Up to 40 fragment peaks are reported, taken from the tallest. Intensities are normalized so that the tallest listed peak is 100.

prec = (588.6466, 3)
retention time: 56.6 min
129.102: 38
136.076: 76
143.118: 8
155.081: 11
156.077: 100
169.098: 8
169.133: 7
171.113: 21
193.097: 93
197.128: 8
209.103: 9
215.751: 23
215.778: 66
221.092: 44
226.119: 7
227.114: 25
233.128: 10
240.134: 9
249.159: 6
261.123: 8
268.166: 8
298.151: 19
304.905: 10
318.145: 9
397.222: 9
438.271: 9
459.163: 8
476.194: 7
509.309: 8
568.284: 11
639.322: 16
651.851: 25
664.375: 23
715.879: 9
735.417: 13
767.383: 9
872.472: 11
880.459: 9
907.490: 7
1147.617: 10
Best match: GYLGAPYGLHAPAVVAAH (prob. 0.99)
PTMs: none
Elemental formula: C83H122N22O21
Calculated mass: 1762.9155 Da
Precursor mass error: +1.4 ppm
Matched intensity: 73%
Bonds covered: 10 of 17
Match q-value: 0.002
From protein: Uncharacterized protein (HERILL_LOCUS5718, A0A7R8UMG2)
Observed mass: 1762.918 Da
Order not shown by the fragments: G1-Y2, G4-A5, P6-L9, P12-V14
Peak labels:
  136.08 imm. Y
  143.12 internal-LG-CO
  156.08 y1
  169.10 internal-AP
  171.11 internal-LG
  193.10 a2
  209.10 y2-H2O
  221.09 b2
  226.12 internal-GAP
  227.11 y2
  233.13 internal-PY-CO
  240.13 internal-APA
  261.12 internal-PY
  268.17 internal-PAV
  298.15 y3
  318.15 internal-PYG
  397.22 y4
  438.27 internal-PAVVA
  509.31 internal-PAVVAA
  568.28 internal-PYGLH
  639.32 internal-PYGLHA
  651.85 y13++
  664.38 y7
  715.88 y15++
  735.42 y8
  872.47 y9

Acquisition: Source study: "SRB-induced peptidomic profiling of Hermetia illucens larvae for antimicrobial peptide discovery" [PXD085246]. The analysed material came from Hermetia illucens. The sample: material: whole larvae; time: fifth-instar larvae, 24 h after challenge; treatment: untreated control; extract: 8 M urea lysate, ultrafiltration filtrate (peptides). These peptides were analyzed without prior protease digestion. The peptide ions were fragmented by HCD; the mass spectrometer was Q Exactive HF-X.